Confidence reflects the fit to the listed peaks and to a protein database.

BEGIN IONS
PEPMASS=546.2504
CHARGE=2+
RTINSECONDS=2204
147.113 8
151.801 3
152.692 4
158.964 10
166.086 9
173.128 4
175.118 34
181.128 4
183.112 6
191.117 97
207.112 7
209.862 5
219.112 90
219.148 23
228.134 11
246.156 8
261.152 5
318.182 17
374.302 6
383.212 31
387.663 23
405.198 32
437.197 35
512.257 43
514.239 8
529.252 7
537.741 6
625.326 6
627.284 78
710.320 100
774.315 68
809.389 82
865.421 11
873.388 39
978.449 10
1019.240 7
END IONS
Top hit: AFVM[+15.9949]DEHAR
Probability: 0.99
Formula: C46H70N14O15S
Calculated monoisotopic mass: 1090.4866 Da
Neutral mass: 1090.486 Da
Cleavage: one end was not made by the enzyme
Peak annotations: y1 (175.118) | a2 (191.117) | b2 (219.112) | y2 (246.156) | b3 (318.182) | y3 (383.212) | y6++ (387.663) | y7-CH4SO++ (405.198) | y7++ (437.197) | y4 (512.257) | precursor-NH3++ (537.741) | y5 (627.284) | y6-CH4SO (710.320) | y6 (774.315) | y7-CH4SO (809.389) | y7 (873.388)

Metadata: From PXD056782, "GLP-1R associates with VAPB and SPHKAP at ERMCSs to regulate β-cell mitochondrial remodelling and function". organism=Rattus norvegicus. The study asks how the activated GLP-1 receptor in pancreatic beta cells links to mitochondrial remodelling. Anti-FLAG co-immunoprecipitates from rat INS-1 832/3 cells stably expressing SNAP/FLAG-tagged human GLP-1R were analysed by label-free LC-MS/MS to define receptor interactors under vehicle versus brief agonist stimulation. Recorded for this sample: material: beta cell line (insulinoma cells); extract: anti-FLAG co-immunoprecipitate, on-bead tryptic digest. Digestion of the proteins employed trypsin. Fragmentation was carried out by HCD, with Q Exactive as the instrument.